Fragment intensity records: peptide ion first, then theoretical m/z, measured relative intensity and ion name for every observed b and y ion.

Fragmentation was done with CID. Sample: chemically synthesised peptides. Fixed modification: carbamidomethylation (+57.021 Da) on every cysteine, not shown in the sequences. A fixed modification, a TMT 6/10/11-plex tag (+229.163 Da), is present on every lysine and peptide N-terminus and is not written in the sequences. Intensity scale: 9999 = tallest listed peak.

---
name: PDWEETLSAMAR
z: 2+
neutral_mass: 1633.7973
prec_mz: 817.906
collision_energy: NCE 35
m_z: [327.2230, 377.1966, 442.2499, 448.2337, 504.2449, 535.2657, 597.2846, 628.3292, 648.3497, 654.7981, 749.3975, 757.3718, 878.4400, 886.4144, 987.4621, 1007.4826, 1100.5461, 1187.5781, 1193.5619, 1258.6154, 1308.5889, 1389.6558, 1460.6929]
I: [100, 400, 7997, 200, 200, 500, 500, 1100, 600, 300, 2800, 2800, 2199, 2500, 1300, 1500, 900, 600, 9999, 1000, 500, 700, 1400]
label: ["b1", "y3", "b2", "y4", "y9^2+", "y5", "y10^2+", "b3", "y6", "y11^2+", "y7", "b4", "y8", "b5", "b6", "y9", "b7", "b8", "y10", "b9", "y11", "b10", "b11"]

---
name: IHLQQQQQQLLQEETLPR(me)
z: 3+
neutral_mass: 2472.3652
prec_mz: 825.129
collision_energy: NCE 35
m_z: [240.6602, 286.1874, 315.1845, 343.2543, 361.2315, 399.2714, 425.2608, 443.7351, 480.3132, 489.2901, 500.3191, 593.3973, 617.3487, 629.3617, 681.3780, 684.8777, 721.4558, 737.9200, 748.9070, 758.4043, 794.4620, 812.9363, 849.5144, 858.4913, 876.9656, 886.4629, 923.0126, 940.9949, 977.5730, 987.5339, 997.5369, 999.5469, 1038.0577, 1066.0664, 1094.5999, 1105.6316, 1112.6310, 1143.1262, 1233.6902, 1240.6896, 1361.7487, 1368.7482, 1474.8328, 1496.8068, 1587.9169]
I: [100, 3200, 100, 400, 300, 1400, 700, 100, 1200, 1100, 2199, 1100, 2700, 3000, 8100, 300, 2199, 9799, 100, 4899, 8197, 200, 1800, 7099, 400, 7299, 5600, 200, 1700, 5497, 400, 7499, 5898, 300, 9999, 1500, 3401, 500, 800, 1800, 300, 900, 300, 300, 300]
label: ["b2^2+", "y2", "y5^2+", "b1", "b4^2+", "y3", "b5^2+", "y7^2+", "b2", "b6^2+", "y4", "b3", "b8^2+", "y5", "b9^2+", "y11^2+", "b4", "b10^2+", "y12^2+", "y6", "b11^2+", "y13^2+", "b5", "b12^2+", "y14^2+", "y7", "b13^2+", "y15^2+", "b6", "b14^2+", "y16^2+", "y8", "b15^2+", "y17^2+", "b16^2+", "b7", "y9", "b17^2+", "b8", "y10", "b9", "y11", "b10", "y12", "b11"]

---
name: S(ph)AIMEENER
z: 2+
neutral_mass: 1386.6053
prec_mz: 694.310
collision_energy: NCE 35
m_z: [304.1616, 338.6485, 397.1686, 418.2045, 460.7108, 468.2057, 547.2471, 581.2897, 676.2897, 712.3302, 807.3301, 841.3728, 920.4142, 970.4154, 991.4513, 1084.4584, 1213.5010]
I: [700, 200, 3200, 4899, 100, 500, 8398, 6498, 5898, 3000, 9999, 4399, 4499, 3000, 9701, 1100, 2099]
label: ["y2", "y5^2+", "b1", "y3", "y7^2+", "b2", "y4", "b3", "y5", "b4", "y6", "b5", "y7", "b6", "y8", "b7", "b8"]